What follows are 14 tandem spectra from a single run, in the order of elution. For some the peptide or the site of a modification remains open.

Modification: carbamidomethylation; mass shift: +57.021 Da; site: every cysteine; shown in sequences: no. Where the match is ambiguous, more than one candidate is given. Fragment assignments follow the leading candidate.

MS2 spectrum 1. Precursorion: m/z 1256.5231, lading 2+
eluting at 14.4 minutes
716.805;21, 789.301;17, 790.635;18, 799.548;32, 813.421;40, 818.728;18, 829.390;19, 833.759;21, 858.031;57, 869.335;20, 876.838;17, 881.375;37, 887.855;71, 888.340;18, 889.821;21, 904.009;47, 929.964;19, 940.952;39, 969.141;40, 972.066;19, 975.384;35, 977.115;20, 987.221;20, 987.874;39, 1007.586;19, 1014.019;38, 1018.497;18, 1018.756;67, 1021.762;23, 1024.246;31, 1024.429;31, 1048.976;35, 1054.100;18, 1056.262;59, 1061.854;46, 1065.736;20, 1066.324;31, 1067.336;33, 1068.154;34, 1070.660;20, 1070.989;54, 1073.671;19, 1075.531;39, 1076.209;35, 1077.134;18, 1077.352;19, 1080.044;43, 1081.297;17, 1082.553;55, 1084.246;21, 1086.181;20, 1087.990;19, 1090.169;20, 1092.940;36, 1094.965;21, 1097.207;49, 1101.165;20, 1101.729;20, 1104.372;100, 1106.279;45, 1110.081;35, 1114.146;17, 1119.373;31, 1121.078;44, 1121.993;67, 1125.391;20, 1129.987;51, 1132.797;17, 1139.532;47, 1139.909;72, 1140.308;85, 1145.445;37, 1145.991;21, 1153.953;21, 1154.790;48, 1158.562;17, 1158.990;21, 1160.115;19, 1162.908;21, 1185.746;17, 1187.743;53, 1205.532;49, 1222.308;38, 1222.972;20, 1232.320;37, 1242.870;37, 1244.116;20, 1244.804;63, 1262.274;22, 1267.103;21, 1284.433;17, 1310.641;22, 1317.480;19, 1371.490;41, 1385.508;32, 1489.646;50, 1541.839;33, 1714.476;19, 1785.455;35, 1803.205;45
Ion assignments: none made
Proposed peptide: no reliable match

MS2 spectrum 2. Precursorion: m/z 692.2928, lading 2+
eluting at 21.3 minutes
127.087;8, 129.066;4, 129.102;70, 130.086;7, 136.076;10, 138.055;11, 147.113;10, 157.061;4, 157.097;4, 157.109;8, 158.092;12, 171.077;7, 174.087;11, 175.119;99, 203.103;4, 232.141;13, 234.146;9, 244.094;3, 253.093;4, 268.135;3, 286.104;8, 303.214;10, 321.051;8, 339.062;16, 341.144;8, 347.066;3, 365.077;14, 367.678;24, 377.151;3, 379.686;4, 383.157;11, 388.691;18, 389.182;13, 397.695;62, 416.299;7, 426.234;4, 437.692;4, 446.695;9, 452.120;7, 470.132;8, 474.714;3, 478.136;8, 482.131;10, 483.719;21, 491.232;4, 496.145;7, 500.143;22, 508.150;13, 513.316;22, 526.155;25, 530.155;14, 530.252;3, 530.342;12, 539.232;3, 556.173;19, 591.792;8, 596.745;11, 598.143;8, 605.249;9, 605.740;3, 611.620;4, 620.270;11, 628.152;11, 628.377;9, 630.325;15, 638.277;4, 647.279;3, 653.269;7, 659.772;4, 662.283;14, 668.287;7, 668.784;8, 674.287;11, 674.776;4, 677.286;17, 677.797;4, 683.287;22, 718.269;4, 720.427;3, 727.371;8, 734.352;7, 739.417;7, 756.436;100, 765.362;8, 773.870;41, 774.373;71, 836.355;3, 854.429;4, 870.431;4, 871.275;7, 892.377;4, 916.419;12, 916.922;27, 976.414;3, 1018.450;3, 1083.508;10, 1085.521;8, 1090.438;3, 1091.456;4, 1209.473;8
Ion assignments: none made
Proposed peptide: unidentified

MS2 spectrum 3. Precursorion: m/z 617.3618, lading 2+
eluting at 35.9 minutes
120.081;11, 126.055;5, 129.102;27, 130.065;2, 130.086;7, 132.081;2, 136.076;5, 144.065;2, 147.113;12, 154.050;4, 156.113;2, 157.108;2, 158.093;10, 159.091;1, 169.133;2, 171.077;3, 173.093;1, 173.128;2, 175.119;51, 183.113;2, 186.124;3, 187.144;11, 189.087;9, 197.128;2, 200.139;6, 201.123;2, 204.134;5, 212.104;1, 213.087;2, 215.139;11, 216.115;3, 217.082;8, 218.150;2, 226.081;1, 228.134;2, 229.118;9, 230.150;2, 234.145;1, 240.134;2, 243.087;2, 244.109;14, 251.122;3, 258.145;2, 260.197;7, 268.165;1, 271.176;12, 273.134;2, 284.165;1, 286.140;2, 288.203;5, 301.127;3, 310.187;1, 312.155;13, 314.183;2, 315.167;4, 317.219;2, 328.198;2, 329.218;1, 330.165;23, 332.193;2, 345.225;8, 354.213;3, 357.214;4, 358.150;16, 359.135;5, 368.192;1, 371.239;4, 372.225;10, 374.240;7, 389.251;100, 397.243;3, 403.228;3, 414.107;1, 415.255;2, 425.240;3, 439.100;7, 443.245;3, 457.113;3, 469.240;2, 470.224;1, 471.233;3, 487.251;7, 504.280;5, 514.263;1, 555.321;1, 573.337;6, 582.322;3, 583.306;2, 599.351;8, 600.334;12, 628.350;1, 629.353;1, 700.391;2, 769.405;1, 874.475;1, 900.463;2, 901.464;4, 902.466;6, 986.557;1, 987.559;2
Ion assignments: none made
Proposed peptide: unknown

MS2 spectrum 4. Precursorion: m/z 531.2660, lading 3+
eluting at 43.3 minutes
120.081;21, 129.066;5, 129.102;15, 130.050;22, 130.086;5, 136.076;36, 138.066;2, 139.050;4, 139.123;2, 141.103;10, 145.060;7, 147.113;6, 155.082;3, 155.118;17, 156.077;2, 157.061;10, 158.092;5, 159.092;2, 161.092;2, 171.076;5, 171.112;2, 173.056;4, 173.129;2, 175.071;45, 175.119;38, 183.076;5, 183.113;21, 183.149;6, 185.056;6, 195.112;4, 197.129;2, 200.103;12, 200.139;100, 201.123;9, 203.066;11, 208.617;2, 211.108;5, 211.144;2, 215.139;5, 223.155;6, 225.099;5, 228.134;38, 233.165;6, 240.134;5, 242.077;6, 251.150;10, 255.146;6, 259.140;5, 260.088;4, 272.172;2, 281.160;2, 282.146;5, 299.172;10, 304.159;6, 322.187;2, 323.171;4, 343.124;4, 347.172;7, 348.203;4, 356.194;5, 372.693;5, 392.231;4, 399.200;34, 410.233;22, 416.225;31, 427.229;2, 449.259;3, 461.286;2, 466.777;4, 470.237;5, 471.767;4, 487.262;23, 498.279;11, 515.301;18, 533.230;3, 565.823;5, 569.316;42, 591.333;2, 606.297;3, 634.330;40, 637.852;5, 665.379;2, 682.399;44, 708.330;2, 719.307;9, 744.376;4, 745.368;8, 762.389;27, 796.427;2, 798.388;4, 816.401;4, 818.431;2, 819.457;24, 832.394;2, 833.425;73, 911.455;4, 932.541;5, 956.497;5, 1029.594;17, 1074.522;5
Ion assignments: none made
Proposed peptide: none found
Several fragments fit a peptide of similar m/z: NIAQFAPGSR, 2+, precursor 530.78. Ions: y1 175.119, b2 228.134, b3 299.172, y4 416.225, b4 427.229, y5 487.262, y6 634.330, y7 762.389, y8 833.425

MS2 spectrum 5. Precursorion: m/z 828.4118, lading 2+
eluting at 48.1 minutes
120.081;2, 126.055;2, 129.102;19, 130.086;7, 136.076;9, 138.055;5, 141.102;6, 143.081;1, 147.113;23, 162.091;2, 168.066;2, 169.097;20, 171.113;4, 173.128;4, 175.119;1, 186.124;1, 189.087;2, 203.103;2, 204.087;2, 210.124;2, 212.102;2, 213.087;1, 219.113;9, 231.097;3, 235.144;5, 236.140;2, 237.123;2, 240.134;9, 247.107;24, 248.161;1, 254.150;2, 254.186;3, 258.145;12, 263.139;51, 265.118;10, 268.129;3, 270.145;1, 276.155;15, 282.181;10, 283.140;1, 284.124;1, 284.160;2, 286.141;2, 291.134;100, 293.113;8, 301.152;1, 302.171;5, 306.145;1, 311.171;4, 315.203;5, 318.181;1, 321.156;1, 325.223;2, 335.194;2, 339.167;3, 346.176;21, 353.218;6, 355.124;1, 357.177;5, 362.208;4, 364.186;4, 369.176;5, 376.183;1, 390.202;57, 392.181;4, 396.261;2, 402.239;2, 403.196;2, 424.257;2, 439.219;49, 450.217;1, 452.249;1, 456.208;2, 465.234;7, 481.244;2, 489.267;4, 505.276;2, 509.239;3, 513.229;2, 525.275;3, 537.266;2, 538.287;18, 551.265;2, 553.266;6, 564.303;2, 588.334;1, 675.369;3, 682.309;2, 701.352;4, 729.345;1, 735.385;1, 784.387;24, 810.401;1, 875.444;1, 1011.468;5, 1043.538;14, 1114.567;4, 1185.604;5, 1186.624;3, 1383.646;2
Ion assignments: none made
Proposed peptide: unidentified

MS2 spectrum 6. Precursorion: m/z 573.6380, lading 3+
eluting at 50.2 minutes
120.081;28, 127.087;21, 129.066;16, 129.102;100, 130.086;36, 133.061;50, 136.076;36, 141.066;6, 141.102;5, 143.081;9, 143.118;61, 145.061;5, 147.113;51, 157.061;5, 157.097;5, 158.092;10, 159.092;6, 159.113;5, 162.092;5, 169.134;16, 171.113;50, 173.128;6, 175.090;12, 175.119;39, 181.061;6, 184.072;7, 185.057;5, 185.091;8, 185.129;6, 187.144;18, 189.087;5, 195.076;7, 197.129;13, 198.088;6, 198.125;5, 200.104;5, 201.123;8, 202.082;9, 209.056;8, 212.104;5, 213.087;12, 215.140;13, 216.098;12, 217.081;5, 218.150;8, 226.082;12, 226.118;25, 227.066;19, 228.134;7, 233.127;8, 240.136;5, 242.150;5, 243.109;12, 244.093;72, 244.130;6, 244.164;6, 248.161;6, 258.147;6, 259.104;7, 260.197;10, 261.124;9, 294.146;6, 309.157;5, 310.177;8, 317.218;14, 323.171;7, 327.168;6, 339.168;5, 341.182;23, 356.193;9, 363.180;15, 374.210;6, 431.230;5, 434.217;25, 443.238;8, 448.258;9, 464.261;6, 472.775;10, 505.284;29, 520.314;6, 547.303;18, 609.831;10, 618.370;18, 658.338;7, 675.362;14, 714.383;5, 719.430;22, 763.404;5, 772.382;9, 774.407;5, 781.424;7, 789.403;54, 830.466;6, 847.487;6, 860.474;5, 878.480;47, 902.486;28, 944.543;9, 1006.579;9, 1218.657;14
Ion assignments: none made
Proposed peptide: no confident match

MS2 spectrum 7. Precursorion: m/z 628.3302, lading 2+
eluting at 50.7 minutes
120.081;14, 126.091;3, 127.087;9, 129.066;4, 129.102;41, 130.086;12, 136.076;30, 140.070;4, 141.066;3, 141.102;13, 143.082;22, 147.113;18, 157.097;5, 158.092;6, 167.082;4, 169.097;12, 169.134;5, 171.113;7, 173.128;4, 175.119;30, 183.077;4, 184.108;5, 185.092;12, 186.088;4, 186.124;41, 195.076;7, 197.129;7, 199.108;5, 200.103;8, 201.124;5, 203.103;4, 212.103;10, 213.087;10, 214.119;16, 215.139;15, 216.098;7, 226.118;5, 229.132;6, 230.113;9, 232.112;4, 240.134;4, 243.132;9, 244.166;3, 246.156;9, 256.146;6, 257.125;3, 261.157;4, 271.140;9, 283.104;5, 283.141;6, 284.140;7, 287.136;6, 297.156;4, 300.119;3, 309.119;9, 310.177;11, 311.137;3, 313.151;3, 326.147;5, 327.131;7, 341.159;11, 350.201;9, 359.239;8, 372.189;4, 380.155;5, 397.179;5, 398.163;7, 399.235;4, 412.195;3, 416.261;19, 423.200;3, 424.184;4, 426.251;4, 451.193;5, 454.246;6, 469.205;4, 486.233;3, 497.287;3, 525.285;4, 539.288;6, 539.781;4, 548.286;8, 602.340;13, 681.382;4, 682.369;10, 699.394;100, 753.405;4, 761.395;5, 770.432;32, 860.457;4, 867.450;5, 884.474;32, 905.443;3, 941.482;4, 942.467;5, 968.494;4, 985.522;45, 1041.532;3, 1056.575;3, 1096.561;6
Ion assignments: none made
Proposed peptide: no reliable match

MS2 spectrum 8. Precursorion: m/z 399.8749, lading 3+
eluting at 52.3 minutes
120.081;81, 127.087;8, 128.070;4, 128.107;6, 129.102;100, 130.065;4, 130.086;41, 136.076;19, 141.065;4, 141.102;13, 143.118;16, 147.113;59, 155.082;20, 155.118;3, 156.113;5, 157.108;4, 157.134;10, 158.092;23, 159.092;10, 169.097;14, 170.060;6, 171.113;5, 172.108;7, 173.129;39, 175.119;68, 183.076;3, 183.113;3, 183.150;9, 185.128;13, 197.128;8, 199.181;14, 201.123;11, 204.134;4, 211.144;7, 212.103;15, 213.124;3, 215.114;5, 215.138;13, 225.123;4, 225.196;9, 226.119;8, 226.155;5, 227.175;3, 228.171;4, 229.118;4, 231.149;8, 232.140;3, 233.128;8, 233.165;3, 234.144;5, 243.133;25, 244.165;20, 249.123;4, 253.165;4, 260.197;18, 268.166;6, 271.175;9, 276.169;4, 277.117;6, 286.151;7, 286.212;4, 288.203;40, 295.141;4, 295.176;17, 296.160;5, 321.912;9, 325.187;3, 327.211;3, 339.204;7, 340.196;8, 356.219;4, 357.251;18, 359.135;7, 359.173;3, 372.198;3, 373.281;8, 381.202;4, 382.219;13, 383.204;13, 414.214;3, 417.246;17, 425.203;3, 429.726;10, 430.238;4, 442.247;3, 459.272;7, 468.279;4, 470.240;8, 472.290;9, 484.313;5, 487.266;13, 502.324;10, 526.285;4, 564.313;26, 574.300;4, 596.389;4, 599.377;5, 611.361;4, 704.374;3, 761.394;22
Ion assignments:
imm. F 120.081
y1-H2O 157.108
y1-NH3 158.092
y1 175.119
int. PGG 212.103
y2-NH3 271.175
b2 276.169
y2 288.203
int. PGGM[+15.9949] 359.135
int. FPGG 359.173
y3 417.246
a5 459.272
b5-NH3 470.240
b5 487.266
y4 564.313
y6-CH4SO 704.374
y7-CH4SO 761.394
Proposed peptide: KFPGGM[+15.9949]FELR, 0.98
Formula: C55H84N14O14S
Order taken from the database: K1-F2, P3-G5

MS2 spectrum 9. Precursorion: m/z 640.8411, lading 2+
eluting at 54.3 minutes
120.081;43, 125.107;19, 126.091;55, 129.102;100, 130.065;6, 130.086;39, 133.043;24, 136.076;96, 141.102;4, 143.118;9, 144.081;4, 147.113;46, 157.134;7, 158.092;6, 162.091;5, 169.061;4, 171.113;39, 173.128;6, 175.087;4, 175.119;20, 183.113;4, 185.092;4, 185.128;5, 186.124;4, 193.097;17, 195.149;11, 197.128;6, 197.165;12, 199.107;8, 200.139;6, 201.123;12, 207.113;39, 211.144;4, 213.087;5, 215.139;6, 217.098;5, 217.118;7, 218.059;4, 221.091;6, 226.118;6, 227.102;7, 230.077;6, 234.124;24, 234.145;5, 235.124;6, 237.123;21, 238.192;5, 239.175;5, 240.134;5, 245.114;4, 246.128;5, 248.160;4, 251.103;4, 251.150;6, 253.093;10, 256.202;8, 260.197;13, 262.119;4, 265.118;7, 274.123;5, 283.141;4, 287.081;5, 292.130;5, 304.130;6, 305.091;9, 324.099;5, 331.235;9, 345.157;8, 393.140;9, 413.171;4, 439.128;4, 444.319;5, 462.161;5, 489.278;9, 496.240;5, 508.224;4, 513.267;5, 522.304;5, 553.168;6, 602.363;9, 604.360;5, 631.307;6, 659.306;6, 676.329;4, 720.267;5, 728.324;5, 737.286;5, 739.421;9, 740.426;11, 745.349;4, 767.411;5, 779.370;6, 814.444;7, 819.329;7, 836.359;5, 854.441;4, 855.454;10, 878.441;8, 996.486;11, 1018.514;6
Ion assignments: none made
Proposed peptide: none found

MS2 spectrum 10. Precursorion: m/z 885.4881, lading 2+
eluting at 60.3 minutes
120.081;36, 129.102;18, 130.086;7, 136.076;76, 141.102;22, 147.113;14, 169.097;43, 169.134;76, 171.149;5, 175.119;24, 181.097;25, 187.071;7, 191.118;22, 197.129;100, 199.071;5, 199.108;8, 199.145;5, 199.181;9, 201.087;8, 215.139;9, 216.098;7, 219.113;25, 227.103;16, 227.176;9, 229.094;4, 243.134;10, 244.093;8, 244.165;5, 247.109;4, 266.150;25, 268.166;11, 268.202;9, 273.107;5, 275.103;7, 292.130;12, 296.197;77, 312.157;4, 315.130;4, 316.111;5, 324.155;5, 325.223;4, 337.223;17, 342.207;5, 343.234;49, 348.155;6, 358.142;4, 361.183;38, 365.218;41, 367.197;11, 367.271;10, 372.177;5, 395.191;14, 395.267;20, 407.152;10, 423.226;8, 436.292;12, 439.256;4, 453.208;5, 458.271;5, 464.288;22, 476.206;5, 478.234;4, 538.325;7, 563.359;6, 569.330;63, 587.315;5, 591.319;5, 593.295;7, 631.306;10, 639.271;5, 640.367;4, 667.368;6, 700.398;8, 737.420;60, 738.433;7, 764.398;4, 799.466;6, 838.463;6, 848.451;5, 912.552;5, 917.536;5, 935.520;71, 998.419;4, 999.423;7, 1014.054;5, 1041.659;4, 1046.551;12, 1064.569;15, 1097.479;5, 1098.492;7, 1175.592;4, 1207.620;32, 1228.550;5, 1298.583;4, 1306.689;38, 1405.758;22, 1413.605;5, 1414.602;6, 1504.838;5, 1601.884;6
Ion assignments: none made
Proposed peptide: unassigned

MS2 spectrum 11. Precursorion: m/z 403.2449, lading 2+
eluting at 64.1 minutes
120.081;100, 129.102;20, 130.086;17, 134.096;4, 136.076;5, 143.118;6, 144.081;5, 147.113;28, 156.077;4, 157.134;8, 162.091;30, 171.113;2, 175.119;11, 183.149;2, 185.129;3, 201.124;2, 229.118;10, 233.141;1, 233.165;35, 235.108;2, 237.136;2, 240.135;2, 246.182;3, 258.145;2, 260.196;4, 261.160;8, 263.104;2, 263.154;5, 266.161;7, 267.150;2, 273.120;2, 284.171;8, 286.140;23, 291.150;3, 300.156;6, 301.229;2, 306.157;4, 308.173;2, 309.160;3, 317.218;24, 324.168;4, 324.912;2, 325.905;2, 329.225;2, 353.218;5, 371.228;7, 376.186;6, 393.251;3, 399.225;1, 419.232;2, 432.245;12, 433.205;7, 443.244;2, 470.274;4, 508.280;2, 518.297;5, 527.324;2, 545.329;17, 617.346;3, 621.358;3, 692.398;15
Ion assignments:
imm. F 120.081
y1-H2O 129.102
y1-NH3 130.086
int. GI-CO 143.118
y1 147.113
int. GI 171.113
int. LD-CO 201.124
int. LD 229.118
a2 233.165
y2 260.196
b2 261.160
int. LDG 286.140
y3 317.218
int. FLD 376.186
int. LDGI 399.225
y4 432.245
int. FLDG 433.205
y5-H2O 527.324
y5 545.329
y6 692.398
Proposed peptide: LFLDGIK, 0.95
Formula: C39H64N8O10
Order taken from the database: none

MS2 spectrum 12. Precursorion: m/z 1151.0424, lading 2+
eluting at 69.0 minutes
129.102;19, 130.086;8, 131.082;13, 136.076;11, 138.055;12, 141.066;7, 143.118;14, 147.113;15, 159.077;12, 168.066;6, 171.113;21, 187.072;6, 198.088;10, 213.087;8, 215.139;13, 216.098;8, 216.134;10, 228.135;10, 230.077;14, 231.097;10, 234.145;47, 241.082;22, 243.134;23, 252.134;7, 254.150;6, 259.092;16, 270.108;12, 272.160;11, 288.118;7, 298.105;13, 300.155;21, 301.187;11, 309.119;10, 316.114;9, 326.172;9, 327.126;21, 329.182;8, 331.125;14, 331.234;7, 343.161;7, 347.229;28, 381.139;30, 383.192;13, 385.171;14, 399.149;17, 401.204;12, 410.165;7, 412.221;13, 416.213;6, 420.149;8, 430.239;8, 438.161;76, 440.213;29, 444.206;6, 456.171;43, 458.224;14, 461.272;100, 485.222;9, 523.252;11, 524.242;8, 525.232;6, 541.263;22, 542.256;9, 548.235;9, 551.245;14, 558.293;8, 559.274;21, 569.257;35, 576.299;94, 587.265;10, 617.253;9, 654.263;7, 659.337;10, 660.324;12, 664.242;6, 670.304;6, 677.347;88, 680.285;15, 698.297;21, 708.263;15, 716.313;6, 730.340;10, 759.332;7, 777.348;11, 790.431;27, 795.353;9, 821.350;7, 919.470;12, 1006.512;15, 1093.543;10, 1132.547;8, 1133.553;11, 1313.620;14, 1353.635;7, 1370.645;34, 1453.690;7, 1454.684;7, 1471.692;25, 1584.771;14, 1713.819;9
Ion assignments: none made
Proposed peptide: no peptide assigned

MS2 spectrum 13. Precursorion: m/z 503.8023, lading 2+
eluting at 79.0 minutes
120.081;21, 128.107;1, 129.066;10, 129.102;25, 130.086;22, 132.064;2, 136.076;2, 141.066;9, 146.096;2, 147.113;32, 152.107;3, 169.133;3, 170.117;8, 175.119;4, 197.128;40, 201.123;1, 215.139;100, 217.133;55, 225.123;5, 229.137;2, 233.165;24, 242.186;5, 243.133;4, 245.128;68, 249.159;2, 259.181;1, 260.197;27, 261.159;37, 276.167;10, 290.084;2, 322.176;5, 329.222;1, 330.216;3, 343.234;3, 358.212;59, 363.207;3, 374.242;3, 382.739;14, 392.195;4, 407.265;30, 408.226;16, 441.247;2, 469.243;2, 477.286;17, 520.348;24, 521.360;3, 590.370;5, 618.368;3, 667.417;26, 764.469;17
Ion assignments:
imm. F 120.081
y1-H2O 129.102
y1-NH3 130.086
y1 147.113
a2 215.139
int. PF-CO 217.133
b2-H2O 225.123
int. FL-CO 233.165
y2-H2O 242.186
b2 243.133
int. PF 245.128
y2 260.197
int. FL 261.159
b3-H2O 322.176
int. LPF 358.212
int. LFL 374.242
y6 2+ 382.739
y3 407.265
int. FLF 408.226
b4-H2O 469.243
y4 520.348
int. PFLFL 618.368
y5 667.417
y6 764.469
Proposed peptide: ELPFLFLK, 0.98
Formula: C52H79N9O11
Order taken from the database: E1-L2

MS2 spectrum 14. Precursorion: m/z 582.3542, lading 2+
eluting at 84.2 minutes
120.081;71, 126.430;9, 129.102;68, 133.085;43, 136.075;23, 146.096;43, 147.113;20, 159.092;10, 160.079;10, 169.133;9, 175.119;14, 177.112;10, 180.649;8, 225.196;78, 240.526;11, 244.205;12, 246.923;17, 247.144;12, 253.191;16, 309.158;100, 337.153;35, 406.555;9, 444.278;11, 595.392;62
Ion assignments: none made
Proposed peptide: no peptide assigned

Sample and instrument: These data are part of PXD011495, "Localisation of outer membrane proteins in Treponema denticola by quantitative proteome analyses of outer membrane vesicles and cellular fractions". Sample source (organism): Treponema denticola ATCC 35405. Sample details: strain: ATCC 35405. Cleaved with trypsin. The mass spectrometer was Q Exactive.